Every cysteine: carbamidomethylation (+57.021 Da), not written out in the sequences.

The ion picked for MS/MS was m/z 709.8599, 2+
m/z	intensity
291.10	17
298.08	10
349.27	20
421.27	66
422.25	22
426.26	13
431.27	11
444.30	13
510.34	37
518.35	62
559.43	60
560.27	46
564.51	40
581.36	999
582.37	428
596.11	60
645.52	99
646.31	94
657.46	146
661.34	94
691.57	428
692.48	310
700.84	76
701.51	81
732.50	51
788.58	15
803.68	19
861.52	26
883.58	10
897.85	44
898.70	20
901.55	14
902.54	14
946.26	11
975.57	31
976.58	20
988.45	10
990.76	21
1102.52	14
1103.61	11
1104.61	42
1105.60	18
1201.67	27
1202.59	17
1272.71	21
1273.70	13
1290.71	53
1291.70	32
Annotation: none made
Likeliest peptide: unidentified

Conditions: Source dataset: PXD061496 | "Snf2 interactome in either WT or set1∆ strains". The sample analysed here came from Saccharomyces cerevisiae. Sample details: material: Snf2-GFP affinity purification; extract: GFP nanobody pull-down, in-gel trypsin digest. Enzymatic digestion was performed using trypsin. These spectra were measured on Orbitrap Fusion. Fragment tolerance: 0.5 m/z.